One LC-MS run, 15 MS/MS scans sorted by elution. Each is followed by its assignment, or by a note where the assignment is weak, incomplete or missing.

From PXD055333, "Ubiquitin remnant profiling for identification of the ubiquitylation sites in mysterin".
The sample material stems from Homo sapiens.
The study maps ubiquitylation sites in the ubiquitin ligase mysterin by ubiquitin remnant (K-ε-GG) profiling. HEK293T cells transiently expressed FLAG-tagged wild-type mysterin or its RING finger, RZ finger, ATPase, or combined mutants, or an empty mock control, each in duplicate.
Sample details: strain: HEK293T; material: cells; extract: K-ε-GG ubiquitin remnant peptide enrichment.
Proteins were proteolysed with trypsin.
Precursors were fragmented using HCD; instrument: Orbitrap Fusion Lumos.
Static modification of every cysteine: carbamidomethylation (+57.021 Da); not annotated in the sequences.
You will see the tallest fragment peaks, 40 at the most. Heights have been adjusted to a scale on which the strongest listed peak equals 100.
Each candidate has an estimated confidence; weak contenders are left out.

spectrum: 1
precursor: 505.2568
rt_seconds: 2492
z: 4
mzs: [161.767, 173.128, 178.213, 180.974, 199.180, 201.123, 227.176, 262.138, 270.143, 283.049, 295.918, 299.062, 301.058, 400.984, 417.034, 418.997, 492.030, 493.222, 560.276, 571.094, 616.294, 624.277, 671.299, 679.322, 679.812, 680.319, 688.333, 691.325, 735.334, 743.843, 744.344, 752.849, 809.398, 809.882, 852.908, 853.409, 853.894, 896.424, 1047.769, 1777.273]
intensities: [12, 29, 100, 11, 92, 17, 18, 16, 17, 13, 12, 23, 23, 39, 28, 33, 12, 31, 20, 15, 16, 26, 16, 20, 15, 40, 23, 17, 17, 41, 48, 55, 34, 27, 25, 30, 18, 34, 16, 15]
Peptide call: IISSIEQK[GG]EENKGGEDK, probability 0.50 or IISSIEQKEENK[GG]GGEDK, probability 0.30 or IISSIEQKEENKGGEDK[GG], probability 0.10
Assignments (top candidate):
mz,ion
199.180,a2
227.176,b2
262.138,y2
616.294,y6-17
679.322,y11-18(2+)
679.812,y11-17(2+)
688.333,y11(2+)
743.843,y12-18(2+)
744.344,y12-18(2+) iso1
752.849,y12(2+)
809.398,y13(2+)
852.908,y14(2+)
853.409,y14(2+) iso1
896.424,y15(2+)

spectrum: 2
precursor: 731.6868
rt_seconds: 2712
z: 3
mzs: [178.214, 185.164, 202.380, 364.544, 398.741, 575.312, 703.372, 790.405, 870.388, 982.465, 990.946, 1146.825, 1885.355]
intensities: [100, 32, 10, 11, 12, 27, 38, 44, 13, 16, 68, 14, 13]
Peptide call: IVK[GG]MNKSEDDESGAGELTR, probability 0.40 or IVKMNK[GG]SEDDESGAGELTR, probability 0.15
Assignments (top candidate):
mz,ion
185.164,a2
575.312,y5
703.372,y7
790.405,y8
990.946,y17(2+)

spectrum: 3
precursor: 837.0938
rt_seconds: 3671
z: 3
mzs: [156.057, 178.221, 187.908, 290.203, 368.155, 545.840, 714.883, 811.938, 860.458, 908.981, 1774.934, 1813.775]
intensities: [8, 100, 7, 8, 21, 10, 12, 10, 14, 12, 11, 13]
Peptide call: [Gln->pyro-Glu]-QQQMPPPPPPPPPPPPAGGTGGK[GG]GK, probability 0.50 or [Gln->pyro-Glu]-QQQMPPPPPPPPPPPPAGGTGGKGK[GG], probability 0.10
Assignments (top candidate):
mz,ion
368.155,b3
714.883,y15(2+)
811.938,y17(2+)
860.458,y18(2+)
908.981,y19(2+)

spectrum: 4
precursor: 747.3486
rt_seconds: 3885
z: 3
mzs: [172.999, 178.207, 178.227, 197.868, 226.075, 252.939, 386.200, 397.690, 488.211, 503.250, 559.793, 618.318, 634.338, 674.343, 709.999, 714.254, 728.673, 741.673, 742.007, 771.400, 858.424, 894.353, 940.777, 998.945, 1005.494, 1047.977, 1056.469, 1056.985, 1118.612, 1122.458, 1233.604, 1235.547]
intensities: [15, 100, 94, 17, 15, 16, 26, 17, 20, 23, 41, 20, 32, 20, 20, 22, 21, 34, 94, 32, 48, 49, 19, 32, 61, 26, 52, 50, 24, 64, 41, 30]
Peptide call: KDDEENYLDLFSHK[GG]NMK, probability 0.90 or KDDEENYLDLFSHKNMK[GG], probability 0.10
Molecular formula: C96H146N26O34S
Order not fixed by the main ion series: D2-Y7, K14-K17
Assignments (top candidate):
mz,ion
386.200,y5(2+)
503.250,y7(2+)
559.793,y8(2+)
634.338,y4
714.254,b6-17
741.673,prec-17(3+)
771.400,y5
858.424,y6
894.353,b7
1005.494,y7
1056.469,y16(2+)
1122.458,b9
1233.604,y9
1235.547,b10

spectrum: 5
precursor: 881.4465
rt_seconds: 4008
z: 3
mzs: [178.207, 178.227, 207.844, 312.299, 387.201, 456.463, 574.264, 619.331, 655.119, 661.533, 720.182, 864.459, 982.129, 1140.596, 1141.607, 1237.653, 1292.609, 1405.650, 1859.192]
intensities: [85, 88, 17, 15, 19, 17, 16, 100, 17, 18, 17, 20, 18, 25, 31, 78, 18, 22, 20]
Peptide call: TEMK[GG]QGAPTSFLPPEASQLKPDR, probability 0.60
Assignments:
mz,ion
387.201,y3
619.331,y11(2+)
1140.596,y10
1141.607,y10 iso1
1237.653,y11
1292.609,b11
1405.650,b12

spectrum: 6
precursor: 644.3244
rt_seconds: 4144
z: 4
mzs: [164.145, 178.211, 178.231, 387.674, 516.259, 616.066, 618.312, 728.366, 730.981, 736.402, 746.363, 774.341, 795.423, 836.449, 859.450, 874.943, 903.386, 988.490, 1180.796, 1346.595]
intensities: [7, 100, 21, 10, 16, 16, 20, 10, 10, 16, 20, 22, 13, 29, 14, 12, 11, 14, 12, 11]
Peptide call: VREMEEEAEKLK[GG]ELQNEVEK, probability 0.45 or VREMEEEAEK[GG]LKELQNEVEK, probability 0.45
Assignments (top candidate):
mz,ion
387.674,b6(2+)
516.259,b4
618.312,y5
728.366,y6-18
736.402,y11(2+)
746.363,y6
774.341,b6
836.449,y13(2+)
859.450,y7
903.386,b7
988.490,y8

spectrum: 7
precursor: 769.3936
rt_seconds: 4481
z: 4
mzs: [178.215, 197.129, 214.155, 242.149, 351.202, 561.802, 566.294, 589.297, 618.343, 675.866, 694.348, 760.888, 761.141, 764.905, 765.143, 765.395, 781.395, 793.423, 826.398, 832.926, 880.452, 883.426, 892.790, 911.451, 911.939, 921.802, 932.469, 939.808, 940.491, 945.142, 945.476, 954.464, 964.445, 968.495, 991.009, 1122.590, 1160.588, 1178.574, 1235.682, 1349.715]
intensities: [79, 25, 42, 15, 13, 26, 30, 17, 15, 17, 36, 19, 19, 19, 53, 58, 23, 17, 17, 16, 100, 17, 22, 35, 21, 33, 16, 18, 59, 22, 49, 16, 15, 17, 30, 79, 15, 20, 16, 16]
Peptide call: QLASEDISHITPTQGFNIK[GG]SVQSQGFK, probability 0.90
Molecular formula: C134H212N38O45
Order not fixed by the main ion series: Q1-L2, A3-I10, P12-F16, S23-Q24, G25-K27
Assignments:
mz,ion
214.155,a2
242.149,b2
351.202,y3
561.802,y9(2+)
566.294,y5
589.297,b11-18(2+)
618.343,y10(2+)
694.348,y6
764.905,prec-18(4+)
765.143,prec-17(4+)
765.395,prec-17(4+) iso1
793.423,y7
826.398,b8-18
832.926,y14-17(2+)
880.452,y8
911.451,b17-18(2+)
911.939,b17-17(2+)
940.491,y16(2+)
945.142,y25(3+)
945.476,y25(3+) iso1
964.445,b9-17
991.009,y17(2+)
1122.590,y9
1178.574,b11-17
1235.682,y10
1349.715,y11

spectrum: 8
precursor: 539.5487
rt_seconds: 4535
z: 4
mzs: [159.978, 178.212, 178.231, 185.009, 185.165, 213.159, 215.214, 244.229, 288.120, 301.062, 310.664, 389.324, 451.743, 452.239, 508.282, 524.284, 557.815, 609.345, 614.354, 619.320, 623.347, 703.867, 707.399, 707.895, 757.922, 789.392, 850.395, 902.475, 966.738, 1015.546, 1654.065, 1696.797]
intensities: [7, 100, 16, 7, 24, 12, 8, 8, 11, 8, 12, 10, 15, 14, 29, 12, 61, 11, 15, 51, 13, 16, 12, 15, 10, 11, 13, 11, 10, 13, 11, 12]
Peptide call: EGLK[GG]VTDAIVLLDREQGGK, probability 0.90
Molecular formula: C92H159N27O32
Order not fixed by the main ion series: E1-V5, D7-A8, D13-K19
Assignments:
mz,ion
288.120,internal-TDA
451.743,y8(2+)
508.282,y9(2+)
524.284,b4-18
557.815,y10(2+)
614.354,y11(2+)
623.347,b5-18
707.399,y13(2+)
707.895,y13(2+) iso1
757.922,y14(2+)
789.392,y7
902.475,y8
1015.546,y9

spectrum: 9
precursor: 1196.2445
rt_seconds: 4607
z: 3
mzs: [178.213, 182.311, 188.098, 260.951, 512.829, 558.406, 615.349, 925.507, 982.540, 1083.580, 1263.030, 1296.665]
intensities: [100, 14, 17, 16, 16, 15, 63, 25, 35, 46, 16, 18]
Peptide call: SVGDGETVEFDVVEGEK[GG]GAEAANVTGPGGVPVQGSK, probability 0.60
Assignments:
mz,ion
615.349,y6
925.507,y10
982.540,y11
1083.580,y12
1296.665,y14

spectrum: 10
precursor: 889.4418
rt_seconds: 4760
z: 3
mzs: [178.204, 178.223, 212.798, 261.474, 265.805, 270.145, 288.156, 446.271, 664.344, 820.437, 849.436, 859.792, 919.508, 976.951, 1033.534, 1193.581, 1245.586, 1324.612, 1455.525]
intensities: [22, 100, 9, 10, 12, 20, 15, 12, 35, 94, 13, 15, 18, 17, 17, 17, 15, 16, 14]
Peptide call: SSIINSLK[GG]QEQMCNVGVSMGLTR, probability 0.90
Molecular formula: C108H188N34O38S3
Order not fixed by the main ion series: S1-I3, I4-Q11, G16-V17, S18-M19, G20-R23
Assignments:
mz,ion
270.145,b3-18
288.156,b3
446.271,y4
664.344,y6
820.437,y8
919.508,y9
1033.534,y10
1193.581,y11
1324.612,y12

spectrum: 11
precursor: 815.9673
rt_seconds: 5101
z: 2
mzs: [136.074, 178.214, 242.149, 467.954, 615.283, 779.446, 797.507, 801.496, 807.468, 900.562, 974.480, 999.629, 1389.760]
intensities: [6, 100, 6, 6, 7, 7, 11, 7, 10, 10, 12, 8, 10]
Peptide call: QLFDQVVK[GG]TIGLR, probability 0.90
Molecular formula: C73H123N21O21
Order not fixed by the main ion series: Q1-L2, F3-Q5, K8-R13
Assignments:
mz,ion
242.149,b2
615.283,b5-17
801.496,y6
900.562,y7
999.629,y8

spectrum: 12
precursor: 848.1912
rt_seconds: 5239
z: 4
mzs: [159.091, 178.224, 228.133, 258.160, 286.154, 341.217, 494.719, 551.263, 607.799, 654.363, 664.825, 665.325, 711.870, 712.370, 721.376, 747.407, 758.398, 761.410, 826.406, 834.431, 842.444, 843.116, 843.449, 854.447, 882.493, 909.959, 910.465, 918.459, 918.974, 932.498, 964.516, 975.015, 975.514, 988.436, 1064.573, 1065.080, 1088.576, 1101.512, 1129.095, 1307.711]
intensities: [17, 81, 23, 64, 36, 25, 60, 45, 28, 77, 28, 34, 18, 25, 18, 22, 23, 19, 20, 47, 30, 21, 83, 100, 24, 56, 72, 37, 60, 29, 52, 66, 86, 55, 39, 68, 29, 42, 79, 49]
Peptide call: QTNHCYIAILNIIQGEVDPTQVHK[GG]SLQR, probability 0.90
Molecular formula: C146H237N45O46S
Order not fixed by the main ion series: Q1-A8, G15-E16, P19-V22, H23-R28
Assignments:
mz,ion
228.133,internal-LN
286.154,y2-17
341.217,internal-ILN
494.719,b8(2+)
551.263,b9(2+)
607.799,b10(2+)
654.363,y10(2+)
664.825,b11(2+)
665.325,b11(2+) iso1
711.870,y11(2+)
712.370,b12-18(2+)
721.376,b12(2+)
761.410,y12(2+)
854.447,y14(2+)
882.493,y6
909.959,y15-17(2+)
910.465,y15-17(2+) iso1
918.459,y15(2+)
964.516,y7-17
975.015,y16(2+)
975.514,b17-18(2+)
988.436,b8
1088.576,y18(2+)
1101.512,b9
1307.711,y10

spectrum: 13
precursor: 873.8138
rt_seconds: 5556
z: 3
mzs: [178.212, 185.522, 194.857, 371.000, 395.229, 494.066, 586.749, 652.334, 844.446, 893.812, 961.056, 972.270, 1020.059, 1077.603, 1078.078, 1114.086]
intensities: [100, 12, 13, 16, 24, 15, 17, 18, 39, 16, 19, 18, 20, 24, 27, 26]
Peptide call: [Gln->pyro-Glu]-QVALADAILINK[GG]TDLVPEEDVKK, probability 0.60
Assignments:
mz,ion
395.229,b4
652.334,b7
844.446,y7
1020.059,y17(2+)
1077.603,y18(2+)

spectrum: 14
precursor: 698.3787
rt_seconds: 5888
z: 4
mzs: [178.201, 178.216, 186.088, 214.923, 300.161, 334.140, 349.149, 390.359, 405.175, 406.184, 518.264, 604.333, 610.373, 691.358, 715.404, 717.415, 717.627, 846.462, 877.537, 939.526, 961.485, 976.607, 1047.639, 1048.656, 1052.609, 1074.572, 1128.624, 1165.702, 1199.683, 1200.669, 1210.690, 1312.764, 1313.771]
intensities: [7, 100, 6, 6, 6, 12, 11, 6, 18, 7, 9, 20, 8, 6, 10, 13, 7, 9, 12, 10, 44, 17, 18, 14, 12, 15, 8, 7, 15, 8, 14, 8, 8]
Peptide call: DAFALAK[GG]EKAPSIIFIDELDAIGTK, probability 0.45 or DAFALAKEK[GG]APSIIFIDELDAIGTK, probability 0.40
Assignments (top candidate):
mz,ion
334.140,b3
405.175,b4
518.264,b5
604.333,y6
715.404,y13-18(2+)
717.415,y7
846.462,y8
961.485,y9
1074.572,y10
1128.624,y20-17(2+)

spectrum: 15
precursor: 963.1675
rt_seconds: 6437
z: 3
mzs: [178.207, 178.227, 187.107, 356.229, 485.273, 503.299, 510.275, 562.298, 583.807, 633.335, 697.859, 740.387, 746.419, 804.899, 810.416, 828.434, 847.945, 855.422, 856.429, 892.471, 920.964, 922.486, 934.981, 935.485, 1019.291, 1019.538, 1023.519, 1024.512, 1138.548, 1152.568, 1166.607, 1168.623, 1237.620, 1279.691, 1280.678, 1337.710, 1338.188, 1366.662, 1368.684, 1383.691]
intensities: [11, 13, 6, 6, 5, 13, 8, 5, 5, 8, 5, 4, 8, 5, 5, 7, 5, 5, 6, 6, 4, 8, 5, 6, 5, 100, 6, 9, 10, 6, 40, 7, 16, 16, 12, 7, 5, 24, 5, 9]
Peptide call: DVPLHALYDNVEK[GG]LFPGFEIETVK, probability 0.90
Molecular formula: C134H203N31O40
Order not fixed by the main ion series: D1-H5, Y8-D9, G17-K24
Assignments:
mz,ion
187.107,a2
356.229,internal-K[GG]L
485.273,internal-EK[GG]L
503.299,internal-K[GG]LF
510.275,y9(2+)
562.298,b5
583.807,y10(2+)
633.335,b6
746.419,b7
804.899,b13(2+)
922.486,y8
934.981,b15(2+)
935.485,b15(2+) iso1
1019.538,y9
1024.512,b9
1138.548,b10
1166.607,y10
1237.620,b11
1279.691,y11
1366.662,b12